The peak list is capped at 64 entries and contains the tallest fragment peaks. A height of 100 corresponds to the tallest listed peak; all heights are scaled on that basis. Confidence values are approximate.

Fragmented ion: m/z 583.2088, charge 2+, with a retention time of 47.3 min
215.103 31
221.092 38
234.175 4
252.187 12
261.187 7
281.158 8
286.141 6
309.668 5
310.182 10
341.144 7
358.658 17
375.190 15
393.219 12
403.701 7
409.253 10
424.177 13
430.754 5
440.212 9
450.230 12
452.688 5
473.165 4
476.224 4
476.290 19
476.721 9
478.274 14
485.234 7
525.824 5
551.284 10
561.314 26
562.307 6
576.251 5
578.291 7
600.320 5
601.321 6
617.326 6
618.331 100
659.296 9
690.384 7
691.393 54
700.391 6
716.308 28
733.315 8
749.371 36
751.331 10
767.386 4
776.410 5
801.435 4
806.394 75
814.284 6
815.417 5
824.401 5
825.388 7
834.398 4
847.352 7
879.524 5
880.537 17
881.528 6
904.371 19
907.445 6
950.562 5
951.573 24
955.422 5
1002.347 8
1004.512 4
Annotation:
m/z 310.182: y2 +ER[Label:13C(6)]
m/z 409.253: y3 +V
m/z 576.251: y4 +S[Phospho]
m/z 814.284: y6 +GT[Phospho]
m/z 473.165: y7^2+ +M
m/z 1002.347: y8 +G
m/z 221.092: b2 +YG
m/z 478.274: y4-98
m/z 716.308: y6-98
m/z 358.658: y6-98^2+
m/z 847.352: y7-98
m/z 424.177: y7-98^2+
m/z 904.371: y8-98
m/z 452.688: y8-98^2+
Ranking:
1. YGMGT[Phospho]S[Phospho]VER[Label:13C(6)] | 99%
Modified residues: phosphorylation on T5, phosphorylation on S6 and a heavy SILAC label on R9
Formula: C35[13C]6H68N12O21P2S
Theoretical neutral mass: 1164.4019 Da
Precursor error: +1.0 ppm
Bonds covered: 6 of 8
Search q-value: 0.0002
Taxon: Homo sapiens
Order taken from the database: G4-T5, E8-R9

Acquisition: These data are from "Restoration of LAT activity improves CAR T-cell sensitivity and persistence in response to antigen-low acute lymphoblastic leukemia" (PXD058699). This one is from Homo sapiens. The sample: strain: Jurkat (CD22BBz CAR clone) co-incubated with NALM6; material: cells; time: 15 min co-incubation; extract: phosphopeptides (TiO2 and Fe-NTA enrichment); fraction: high pH fraction 6. Cleavage enzyme: trypsin. For these measurements the instrument was Q Exactive HF-X and fragmentation was done by HCD.